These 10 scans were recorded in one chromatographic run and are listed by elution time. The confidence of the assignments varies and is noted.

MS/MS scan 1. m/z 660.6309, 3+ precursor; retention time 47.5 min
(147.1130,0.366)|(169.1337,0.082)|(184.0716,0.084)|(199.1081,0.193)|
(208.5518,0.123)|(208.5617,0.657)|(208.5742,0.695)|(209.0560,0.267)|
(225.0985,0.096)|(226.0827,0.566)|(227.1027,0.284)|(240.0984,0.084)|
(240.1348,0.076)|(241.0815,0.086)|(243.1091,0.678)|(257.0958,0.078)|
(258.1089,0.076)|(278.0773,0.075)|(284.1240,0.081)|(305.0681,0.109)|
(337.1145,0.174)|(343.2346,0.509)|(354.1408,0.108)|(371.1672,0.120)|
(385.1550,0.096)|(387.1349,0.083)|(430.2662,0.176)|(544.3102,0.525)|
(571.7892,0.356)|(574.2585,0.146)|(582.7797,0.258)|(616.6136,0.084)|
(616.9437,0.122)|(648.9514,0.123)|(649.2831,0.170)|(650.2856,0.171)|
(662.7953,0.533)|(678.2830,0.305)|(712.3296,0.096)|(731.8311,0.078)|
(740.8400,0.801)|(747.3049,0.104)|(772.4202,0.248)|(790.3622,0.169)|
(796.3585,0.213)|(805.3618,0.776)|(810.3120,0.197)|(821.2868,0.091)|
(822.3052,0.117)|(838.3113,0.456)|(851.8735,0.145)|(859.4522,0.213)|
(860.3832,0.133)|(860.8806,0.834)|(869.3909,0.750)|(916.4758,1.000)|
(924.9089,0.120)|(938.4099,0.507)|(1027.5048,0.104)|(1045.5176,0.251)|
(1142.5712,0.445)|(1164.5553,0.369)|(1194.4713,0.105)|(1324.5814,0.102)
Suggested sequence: NQQEGVC[Carbamidomethyl]PEGSIDNSPVK and a sodium ion in place of a proton (+21.982 Da), position not fixed by the fragments
Estimated confidence: highly likely
Protein match: Serotransferrin (Tf, Q921I1)
Species: Mus musculus
Fragment assignments:
| m/z | ion |
|---|---|
| 147.1130 | y1 |
| 225.0985 | b2-18 |
| 226.0827 | b2-17 |
| 240.0984 | internal QE-18 |
| 243.1091 | b2 |
| 258.1089 | internal QE |
| 343.2346 | y3 |
| 354.1408 | b3-17 |
| 371.1672 | b3 |
| 430.2662 | y4 |
| 544.3102 | y5 |
| 582.7797 | y11^2 |
| 662.7953 | y12^2 |
| 712.3296 | y13^2 |
| 731.8311 | y14-18^2 |
| 740.8400 | y14^2 |
| 772.4202 | y7 |
| 796.3585 | y15-18^2 |
| 805.3618 | y15^2 |
| 859.4522 | y8 |
| 860.3832 | y16-18^2 |
| 860.8806 | y16-17^2 |
| 869.3909 | y16^2 |
| 916.4758 | y9 |
| 924.9089 | y17-17^2 |
| 1164.5553 | y11 |
| 1324.5814 | y12 |

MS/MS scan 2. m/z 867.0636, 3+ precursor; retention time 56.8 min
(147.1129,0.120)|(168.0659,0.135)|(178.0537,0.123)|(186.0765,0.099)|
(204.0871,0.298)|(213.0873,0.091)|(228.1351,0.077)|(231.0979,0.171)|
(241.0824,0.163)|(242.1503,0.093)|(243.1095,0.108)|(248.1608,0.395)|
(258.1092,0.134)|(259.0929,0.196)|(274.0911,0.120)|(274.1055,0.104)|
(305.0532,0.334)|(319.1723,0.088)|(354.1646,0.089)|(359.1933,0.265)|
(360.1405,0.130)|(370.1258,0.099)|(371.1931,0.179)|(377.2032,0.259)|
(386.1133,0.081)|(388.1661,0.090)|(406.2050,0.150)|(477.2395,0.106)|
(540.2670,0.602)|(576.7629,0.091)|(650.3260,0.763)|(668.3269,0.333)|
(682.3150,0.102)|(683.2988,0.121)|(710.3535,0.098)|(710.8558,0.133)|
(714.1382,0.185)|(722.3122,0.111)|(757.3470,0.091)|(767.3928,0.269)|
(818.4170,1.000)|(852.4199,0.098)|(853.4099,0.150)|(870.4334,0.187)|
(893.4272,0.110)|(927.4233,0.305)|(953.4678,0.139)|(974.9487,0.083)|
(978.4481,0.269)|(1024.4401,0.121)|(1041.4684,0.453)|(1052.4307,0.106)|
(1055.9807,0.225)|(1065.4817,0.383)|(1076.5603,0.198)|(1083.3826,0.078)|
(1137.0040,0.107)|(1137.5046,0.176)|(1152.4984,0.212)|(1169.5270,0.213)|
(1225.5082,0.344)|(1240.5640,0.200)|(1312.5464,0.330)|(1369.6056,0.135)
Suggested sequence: QELQNSGLTEEEAQNC[Carbamidomethyl]VQYETK at M+1
Estimated confidence: almost certain
Intensity explained: 49%
Protein match: Complement component C6 (C6, E9Q6D8)
Species: Mus musculus
Fragment assignments:
| m/z | ion |
|---|---|
| 147.1129 | y1 |
| 213.0873 | internal TE-18 |
| 228.1351 | internal VQ |
| 231.0979 | internal TE |
| 241.0824 | b2-17 |
| 242.1503 | internal LQ |
| 243.1095 | internal QN |
| 248.1608 | y2 |
| 258.1092 | b2 |
| 259.0929 | internal EE |
| 354.1646 | b3-17 |
| 359.1933 | y3-18 |
| 360.1405 | internal TEE |
| 371.1931 | b3 |
| 377.2032 | y3 |
| 388.1661 | internal C[Carbamidomethyl]VQ |
| 540.2670 | y4 |
| 668.3269 | y5 |
| 682.3150 | b6-18 |
| 683.2988 | b6-17 |
| 757.3470 | b7 |
| 767.3928 | y6 |
| 852.4199 | b8-18 |
| 853.4099 | b8-17 |
| 870.4334 | b8 |
| 927.4233 | y7 |
| 953.4678 | b9-18 |
| 1024.4401 | y8-17 |
| 1041.4684 | y8 |
| 1152.4984 | y9-17 |
| 1169.5270 | y9 |
| 1240.5640 | y10 |
| 1369.6056 | y11 |

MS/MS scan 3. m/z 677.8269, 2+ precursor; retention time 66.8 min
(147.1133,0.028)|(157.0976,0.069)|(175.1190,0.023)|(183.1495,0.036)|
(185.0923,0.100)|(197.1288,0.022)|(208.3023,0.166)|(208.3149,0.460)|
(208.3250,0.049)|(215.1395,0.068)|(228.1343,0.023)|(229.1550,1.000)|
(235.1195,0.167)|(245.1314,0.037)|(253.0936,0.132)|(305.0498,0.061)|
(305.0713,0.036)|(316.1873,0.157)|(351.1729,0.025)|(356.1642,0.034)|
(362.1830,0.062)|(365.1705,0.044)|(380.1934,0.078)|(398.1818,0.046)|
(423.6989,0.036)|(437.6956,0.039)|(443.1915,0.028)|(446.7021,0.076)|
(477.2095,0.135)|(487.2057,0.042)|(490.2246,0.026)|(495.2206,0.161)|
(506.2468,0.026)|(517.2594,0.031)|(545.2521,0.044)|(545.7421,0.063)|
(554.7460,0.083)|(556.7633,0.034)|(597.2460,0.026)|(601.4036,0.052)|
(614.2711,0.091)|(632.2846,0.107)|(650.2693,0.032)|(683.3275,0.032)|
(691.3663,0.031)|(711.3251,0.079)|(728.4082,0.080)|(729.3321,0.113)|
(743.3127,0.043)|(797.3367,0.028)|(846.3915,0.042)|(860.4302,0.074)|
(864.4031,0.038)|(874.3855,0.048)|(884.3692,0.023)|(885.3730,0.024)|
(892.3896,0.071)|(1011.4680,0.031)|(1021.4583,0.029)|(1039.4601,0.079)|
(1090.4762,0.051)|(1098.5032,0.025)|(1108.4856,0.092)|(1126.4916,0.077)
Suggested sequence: ELHDPHYFSPI
Estimated confidence: almost certain
Error: +2.9 ppm
Intensity explained: 66%
Protein match: Clusterin (Clu, Q06890)
Species: Mus musculus
Fragment assignments:
| m/z | ion |
|---|---|
| 157.0976 | internal SP-28 |
| 185.0923 | internal SP |
| 215.1395 | a2 |
| 229.1550 | y2 |
| 235.1195 | internal PH |
| 253.0936 | internal HD |
| 316.1873 | y3 |
| 356.1642 | b6-18^2 |
| 362.1830 | b3-18 |
| 365.1705 | b6^2 |
| 380.1934 | b3 |
| 398.1818 | internal PHY |
| 437.6956 | b7-18^2 |
| 446.7021 | b7^2 |
| 477.2095 | b4-18 |
| 487.2057 | internal HDPH |
| 495.2206 | b4 |
| 545.2521 | internal PHYF |
| 554.7460 | b9-18^2 |
| 556.7633 | y9^2 |
| 632.2846 | internal PHYFS |
| 711.3251 | b6-18 |
| 729.3321 | b6 |
| 860.4302 | y7 |
| 864.4031 | a7 |
| 874.3855 | b7-18 |
| 892.3896 | b7 |
| 1011.4680 | a8 |
| 1021.4583 | b8-18 |
| 1039.4601 | b8 |
| 1098.5032 | a9 |
| 1108.4856 | b9-18 |
| 1126.4916 | b9 |

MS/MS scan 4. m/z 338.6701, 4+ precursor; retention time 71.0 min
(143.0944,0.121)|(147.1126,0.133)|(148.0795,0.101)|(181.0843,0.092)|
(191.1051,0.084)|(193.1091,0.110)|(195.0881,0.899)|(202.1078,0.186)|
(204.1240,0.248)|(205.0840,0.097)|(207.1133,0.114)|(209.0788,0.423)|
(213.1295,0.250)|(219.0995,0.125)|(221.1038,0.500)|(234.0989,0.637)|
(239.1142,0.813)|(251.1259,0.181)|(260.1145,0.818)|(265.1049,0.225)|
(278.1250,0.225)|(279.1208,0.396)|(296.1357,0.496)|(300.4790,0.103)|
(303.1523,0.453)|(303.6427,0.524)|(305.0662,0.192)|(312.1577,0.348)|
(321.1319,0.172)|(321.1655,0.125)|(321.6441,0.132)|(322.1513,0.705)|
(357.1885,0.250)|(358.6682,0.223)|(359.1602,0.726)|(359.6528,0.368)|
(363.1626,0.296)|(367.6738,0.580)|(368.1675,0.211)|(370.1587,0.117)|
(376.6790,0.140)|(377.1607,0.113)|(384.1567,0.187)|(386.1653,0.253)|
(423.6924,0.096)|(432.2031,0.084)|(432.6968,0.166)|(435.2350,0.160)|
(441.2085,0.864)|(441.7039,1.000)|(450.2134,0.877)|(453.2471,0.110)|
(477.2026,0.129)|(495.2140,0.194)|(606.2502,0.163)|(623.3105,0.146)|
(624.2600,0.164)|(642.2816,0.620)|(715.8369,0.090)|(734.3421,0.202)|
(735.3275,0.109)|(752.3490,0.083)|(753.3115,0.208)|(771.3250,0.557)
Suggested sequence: HTTIFEVLPEK and a calcium ion in place of two protons (+37.947 Da), position not fixed by the fragments
Estimated confidence: highly likely
Fragment assignments:
| m/z | ion |
|---|---|
| 147.1126 | y1 |
| 221.1038 | b2-18 |
| 239.1142 | b2 |
| 322.1513 | b3-18 |
| 367.6738 | y6-18^2 |
| 368.1675 | y6-17^2 |
| 376.6790 | y6^2 |
| 384.1567 | b6^2 |
| 435.2350 | b4-18 |
| 441.2085 | y7-18^2 |
| 441.7039 | y7-17^2 |
| 450.2134 | y7^2 |
| 453.2471 | b4 |
| 477.2026 | internal E[Cation:Ca]VLP |
| 734.3421 | y6-18 |
| 735.3275 | y6-17 |
| 752.3490 | y6 |

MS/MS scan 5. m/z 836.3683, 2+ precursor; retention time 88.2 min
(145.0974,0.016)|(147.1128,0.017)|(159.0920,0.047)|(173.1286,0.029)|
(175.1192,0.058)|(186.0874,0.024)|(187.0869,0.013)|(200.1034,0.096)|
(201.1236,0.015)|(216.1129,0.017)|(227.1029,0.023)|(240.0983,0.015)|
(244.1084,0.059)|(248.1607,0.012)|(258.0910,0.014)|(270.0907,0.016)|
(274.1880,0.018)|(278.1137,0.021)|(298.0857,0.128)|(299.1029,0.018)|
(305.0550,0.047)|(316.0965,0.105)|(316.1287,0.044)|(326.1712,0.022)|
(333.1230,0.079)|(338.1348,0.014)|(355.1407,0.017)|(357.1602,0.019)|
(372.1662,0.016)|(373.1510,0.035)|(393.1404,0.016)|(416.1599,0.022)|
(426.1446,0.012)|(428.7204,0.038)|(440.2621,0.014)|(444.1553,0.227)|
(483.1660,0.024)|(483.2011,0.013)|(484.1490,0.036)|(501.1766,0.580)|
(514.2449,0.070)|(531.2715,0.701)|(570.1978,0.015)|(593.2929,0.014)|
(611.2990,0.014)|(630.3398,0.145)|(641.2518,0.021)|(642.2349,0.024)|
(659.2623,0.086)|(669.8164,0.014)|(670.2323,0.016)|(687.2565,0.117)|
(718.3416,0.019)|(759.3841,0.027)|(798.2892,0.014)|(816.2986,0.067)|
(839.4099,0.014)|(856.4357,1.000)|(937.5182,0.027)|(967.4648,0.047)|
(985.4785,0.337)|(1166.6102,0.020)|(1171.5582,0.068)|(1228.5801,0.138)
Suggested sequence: C[Pyro-carbamidomethyl]TAQGWEPEVPC[Carbamidomethyl]VR
Estimated confidence: more likely than not
Fragment assignments:
| m/z | ion |
|---|---|
| 159.0920 | imm(W) |
| 175.1192 | y1 |
| 186.0874 | internal QG |
| 200.1034 | internal AQ |
| 216.1129 | internal GW-28 |
| 227.1029 | internal EP |
| 244.1084 | internal GW |
| 258.0910 | internal PC[Carbamidomethyl] |
| 274.1880 | y2 |
| 298.0857 | b3-18 |
| 316.0965 | b3 |
| 316.1287 | internal WE |
| 326.1712 | internal PEV |
| 355.1407 | internal GWE-18 |
| 357.1602 | internal VPC[Carbamidomethyl] |
| 372.1662 | internal QGW |
| 373.1510 | internal GWE |
| 416.1599 | a4 |
| 426.1446 | b4-18 |
| 428.7204 | y7^2 |
| 444.1553 | b4 |
| 483.1660 | b5-18 |
| 484.1490 | b5-17 |
| 501.1766 | b5 |
| 514.2449 | y4-17 |
| 531.2715 | y4 |
| 630.3398 | y5 |
| 659.2623 | a6 |
| 669.8164 | y11-18^2 |
| 670.2323 | b6-17 |
| 687.2565 | b6 |
| 759.3841 | y6 |
| 798.2892 | b7-18 |
| 816.2986 | b7 |
| 839.4099 | y7-17 |
| 856.4357 | y7 |
| 967.4648 | y8-18 |
| 985.4785 | y8 |
| 1171.5582 | y9 |
| 1228.5801 | y10 |

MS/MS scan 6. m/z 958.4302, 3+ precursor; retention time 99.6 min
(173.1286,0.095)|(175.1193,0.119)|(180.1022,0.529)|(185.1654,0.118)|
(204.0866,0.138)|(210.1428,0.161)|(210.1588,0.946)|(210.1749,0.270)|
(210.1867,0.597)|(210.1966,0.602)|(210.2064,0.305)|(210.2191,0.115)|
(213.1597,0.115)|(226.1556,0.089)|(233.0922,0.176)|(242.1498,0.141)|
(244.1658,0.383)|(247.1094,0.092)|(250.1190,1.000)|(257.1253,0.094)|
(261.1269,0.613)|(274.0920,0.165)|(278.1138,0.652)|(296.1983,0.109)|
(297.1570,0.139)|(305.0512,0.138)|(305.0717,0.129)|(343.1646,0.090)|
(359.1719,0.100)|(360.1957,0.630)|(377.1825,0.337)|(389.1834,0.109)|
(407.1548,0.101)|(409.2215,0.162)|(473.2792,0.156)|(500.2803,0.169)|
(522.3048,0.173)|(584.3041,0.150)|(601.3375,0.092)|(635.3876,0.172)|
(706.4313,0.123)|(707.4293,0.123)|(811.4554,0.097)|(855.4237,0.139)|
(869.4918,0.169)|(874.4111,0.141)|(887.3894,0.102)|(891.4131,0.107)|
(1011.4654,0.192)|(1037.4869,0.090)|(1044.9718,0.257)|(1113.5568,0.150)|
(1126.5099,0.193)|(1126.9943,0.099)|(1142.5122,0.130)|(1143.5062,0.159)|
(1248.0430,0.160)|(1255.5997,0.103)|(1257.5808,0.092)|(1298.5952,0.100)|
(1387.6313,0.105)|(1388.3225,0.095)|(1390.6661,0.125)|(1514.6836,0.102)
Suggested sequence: NYVDQYSEVC[Carbamidomethyl]VQMLMHMQDQQPK at M+2
Estimated confidence: almost certain
Intensity explained: 33%
Protein match: Prosaposin (Psap, Q61207)
Species: Mus musculus
Fragment assignments:
| m/z | ion |
|---|---|
| 226.1556 | y2-18 |
| 244.1658 | y2 |
| 250.1190 | a2 |
| 278.1138 | b2 |
| 343.1646 | internal VDQ |
| 359.1719 | b3-18 |
| 377.1825 | b3 |
| 407.1548 | internal DQY |
| 500.2803 | y4 |
| 874.4111 | y7 |
| 887.3894 | y14^2 |
| 1011.4654 | y8 |
| 1044.9718 | y17^2 |
| 1126.5099 | y18^2 |
| 1142.5122 | y9 |
| 1143.5062 | y9 M+1 |
| 1248.0430 | y20^2 |
| 1255.5997 | y10 |
| 1514.6836 | y12 |

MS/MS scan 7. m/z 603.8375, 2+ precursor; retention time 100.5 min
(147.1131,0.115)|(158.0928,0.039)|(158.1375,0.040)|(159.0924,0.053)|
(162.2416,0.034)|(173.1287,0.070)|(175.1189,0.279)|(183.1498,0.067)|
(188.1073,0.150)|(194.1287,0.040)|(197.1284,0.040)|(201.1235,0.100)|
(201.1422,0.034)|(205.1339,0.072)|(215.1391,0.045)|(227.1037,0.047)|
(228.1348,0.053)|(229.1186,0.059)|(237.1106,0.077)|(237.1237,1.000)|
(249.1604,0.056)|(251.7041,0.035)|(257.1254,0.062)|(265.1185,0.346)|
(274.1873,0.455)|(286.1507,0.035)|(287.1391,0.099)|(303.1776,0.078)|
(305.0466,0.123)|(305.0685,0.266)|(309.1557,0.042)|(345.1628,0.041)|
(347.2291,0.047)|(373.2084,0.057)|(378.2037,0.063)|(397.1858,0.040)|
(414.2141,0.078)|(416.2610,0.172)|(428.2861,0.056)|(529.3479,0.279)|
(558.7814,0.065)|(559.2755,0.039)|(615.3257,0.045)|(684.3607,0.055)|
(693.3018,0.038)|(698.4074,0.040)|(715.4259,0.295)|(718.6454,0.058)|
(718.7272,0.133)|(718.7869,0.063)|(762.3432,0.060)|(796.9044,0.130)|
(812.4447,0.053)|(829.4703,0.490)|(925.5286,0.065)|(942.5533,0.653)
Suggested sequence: TYLNWLLQR
Estimated confidence: almost certain
Error: +3.9 ppm
Intensity explained: 57%
Fragment assignments:
| m/z | ion |
|---|---|
| 158.0928 | y1-17 |
| 159.0924 | imm(W) |
| 175.1189 | y1 |
| 228.1348 | internal LN |
| 237.1237 | a2 |
| 265.1185 | b2 |
| 286.1507 | y2-17 |
| 303.1776 | y2 |
| 378.2037 | b3 |
| 414.2141 | internal LNW |
| 416.2610 | y3 |
| 529.3479 | y4 |
| 715.4259 | y5 |
| 812.4447 | y6-17 |
| 829.4703 | y6 |
| 925.5286 | y7-17 |
| 942.5533 | y7 |

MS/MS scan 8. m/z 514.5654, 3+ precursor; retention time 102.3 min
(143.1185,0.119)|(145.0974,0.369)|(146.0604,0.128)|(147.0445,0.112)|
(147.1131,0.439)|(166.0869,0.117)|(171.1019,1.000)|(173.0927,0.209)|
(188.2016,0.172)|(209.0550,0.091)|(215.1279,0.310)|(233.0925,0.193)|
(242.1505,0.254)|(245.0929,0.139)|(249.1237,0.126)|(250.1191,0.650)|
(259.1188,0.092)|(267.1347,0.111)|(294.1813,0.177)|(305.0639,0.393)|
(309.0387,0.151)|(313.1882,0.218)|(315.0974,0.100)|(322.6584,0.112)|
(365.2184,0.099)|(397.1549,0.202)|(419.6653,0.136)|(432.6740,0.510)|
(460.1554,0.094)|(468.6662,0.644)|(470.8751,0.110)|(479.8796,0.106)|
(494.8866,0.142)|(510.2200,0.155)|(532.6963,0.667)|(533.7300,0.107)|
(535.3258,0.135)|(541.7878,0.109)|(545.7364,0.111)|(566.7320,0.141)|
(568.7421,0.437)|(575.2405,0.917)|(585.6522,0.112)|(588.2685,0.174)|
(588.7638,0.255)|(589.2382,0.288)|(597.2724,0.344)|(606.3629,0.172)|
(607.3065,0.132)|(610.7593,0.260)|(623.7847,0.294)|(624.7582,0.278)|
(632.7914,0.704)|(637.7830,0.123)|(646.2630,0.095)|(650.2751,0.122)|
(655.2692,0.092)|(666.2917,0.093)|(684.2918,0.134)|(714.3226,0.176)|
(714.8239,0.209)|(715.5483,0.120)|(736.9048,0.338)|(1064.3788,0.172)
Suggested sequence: NYAGVFMDAGLAFK, carrying a calcium ion in place of two protons (+37.947 Da) at an undetermined site
Estimated confidence: highly likely
Protein match: Complement C3 (C3, P01027)
Species: Mus musculus
Fragment assignments:
| m/z | ion |
|---|---|
| 147.1131 | y1 |
| 242.1505 | internal AGL |
| 250.1191 | a2 |
| 294.1813 | y2 |
| 313.1882 | internal AGLA |
| 365.2184 | y3 |
| 510.2200 | y9-18^2 |
| 535.3258 | y5 |
| 588.2685 | y11-18^2 |
| 588.7638 | y11-17^2 |
| 597.2724 | y11^2 |
| 606.3629 | y6 |
| 623.7847 | y12-18^2 |
| 632.7914 | y12^2 |
| 714.3226 | y13^2 |
| 714.8239 | y13^2 M+1 |
| 1064.3788 | b10 |

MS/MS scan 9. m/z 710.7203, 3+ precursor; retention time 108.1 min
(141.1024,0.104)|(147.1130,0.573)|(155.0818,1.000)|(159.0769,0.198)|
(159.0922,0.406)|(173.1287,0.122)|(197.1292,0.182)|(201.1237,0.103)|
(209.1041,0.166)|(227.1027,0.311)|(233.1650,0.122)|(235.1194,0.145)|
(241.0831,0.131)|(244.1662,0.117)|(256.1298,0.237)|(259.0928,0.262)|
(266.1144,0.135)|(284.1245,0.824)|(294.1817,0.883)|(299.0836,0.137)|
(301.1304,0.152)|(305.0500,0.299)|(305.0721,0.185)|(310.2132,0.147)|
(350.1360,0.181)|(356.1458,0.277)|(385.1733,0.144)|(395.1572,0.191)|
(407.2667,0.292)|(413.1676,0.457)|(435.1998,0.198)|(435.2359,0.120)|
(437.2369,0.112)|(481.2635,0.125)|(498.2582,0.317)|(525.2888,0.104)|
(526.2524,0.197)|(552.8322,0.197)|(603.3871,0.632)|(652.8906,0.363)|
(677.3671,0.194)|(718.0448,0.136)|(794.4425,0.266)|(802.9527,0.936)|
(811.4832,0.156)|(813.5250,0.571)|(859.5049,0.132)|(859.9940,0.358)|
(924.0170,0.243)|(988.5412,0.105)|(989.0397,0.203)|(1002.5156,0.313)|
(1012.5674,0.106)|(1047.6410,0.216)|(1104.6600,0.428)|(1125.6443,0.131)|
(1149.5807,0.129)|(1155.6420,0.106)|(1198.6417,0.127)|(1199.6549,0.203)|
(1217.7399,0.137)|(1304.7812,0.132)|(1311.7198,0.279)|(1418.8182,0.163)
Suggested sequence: GPEELWNSLGPHPIPVIFK
Estimated confidence: almost certain
Error: +3.8 ppm
Intensity explained: 73%
Protein match: Exostosin-like 2 (Extl2, Q9ES89)
Species: Mus musculus
Fragment assignments:
| m/z | ion |
|---|---|
| 147.1130 | y1 |
| 155.0818 | b2 |
| 159.0922 | imm(W) |
| 173.1287 | internal SL-28 |
| 197.1292 | internal PV |
| 201.1237 | internal SL |
| 227.1027 | internal PE |
| 235.1194 | internal PH |
| 241.0831 | internal EE-18 |
| 256.1298 | a3 |
| 259.0928 | internal EE |
| 266.1144 | b3-18 |
| 284.1245 | b3 |
| 294.1817 | y2 |
| 301.1304 | internal WN |
| 310.2132 | internal IPV |
| 356.1458 | internal PEE |
| 385.1733 | a4 |
| 395.1572 | b4-18 |
| 407.2667 | y3 |
| 413.1676 | b4 |
| 498.2582 | a5 |
| 526.2524 | b5 |
| 552.8322 | y10^2 |
| 603.3871 | y5 |
| 652.8906 | y12^2 |
| 794.4425 | y14-17^2 |
| 802.9527 | y14^2 |
| 813.5250 | y7 |
| 924.0170 | y16^2 |
| 988.5412 | y17^2 |
| 989.0397 | y17^2 M+1 |
| 1047.6410 | y9 |
| 1104.6600 | y10 |
| 1217.7399 | y11 |
| 1304.7812 | y12 |
| 1418.8182 | y13 |

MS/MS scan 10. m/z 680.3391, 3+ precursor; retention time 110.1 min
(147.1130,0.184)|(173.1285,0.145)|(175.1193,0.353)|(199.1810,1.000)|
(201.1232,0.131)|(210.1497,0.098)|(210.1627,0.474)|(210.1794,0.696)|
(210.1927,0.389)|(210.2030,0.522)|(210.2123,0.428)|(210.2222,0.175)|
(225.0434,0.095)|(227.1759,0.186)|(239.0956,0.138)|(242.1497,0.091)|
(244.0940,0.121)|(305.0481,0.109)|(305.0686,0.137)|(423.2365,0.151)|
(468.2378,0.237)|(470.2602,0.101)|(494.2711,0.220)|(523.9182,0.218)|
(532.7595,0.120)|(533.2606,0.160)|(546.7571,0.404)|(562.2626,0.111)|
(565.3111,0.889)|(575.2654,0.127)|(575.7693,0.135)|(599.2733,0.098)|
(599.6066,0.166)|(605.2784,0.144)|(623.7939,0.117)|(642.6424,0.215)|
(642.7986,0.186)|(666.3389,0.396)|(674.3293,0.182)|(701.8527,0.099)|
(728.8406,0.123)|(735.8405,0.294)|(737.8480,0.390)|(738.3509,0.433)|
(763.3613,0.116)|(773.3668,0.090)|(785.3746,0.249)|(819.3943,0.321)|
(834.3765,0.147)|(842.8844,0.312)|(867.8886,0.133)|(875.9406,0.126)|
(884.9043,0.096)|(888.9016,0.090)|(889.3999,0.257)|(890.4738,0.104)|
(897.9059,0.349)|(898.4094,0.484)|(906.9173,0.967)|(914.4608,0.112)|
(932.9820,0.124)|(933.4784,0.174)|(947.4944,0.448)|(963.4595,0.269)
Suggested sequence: LIQDVWGIEGPIDAAFTR + a potassium ion in place of a proton (+37.956 Da) (site open)
Estimated confidence: highly likely
Protein match: Vitronectin (Vtn, P29788)
Species: Mus musculus
Fragment assignments:
| m/z | ion |
|---|---|
| 175.1193 | y1 |
| 199.1810 | a2 |
| 227.1759 | b2 |
| 242.1497 | internal IQ |
| 244.0940 | internal QD |
| 423.2365 | y3 |
| 470.2602 | b4 |
| 494.2711 | y4 |
| 562.2626 | y15^3 |
| 565.3111 | y5 |
| 605.2784 | y11-18^2 |
| 642.6424 | y17^3 |
| 642.7986 | y12^2 |
| 674.3293 | parent-18^3 |
| 735.8405 | y13^2 |
| 785.3746 | y14^2 |
| 834.3765 | y15-17^2 |
| 842.8844 | y15^2 |
| 890.4738 | y8 |
| 897.9059 | y16-18^2 |
| 898.4094 | y16-17^2 |
| 906.9173 | y16^2 |
| 947.4944 | y9 |
| 963.4595 | y17^2 |

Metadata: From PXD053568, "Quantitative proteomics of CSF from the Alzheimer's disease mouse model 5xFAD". The sample was obtained from Mus musculus. Sample details: material: cerebrospinal fluid. Digestion of the proteins employed trypsin. MS instrument: Q Exactive HF | fragmentation: HCD.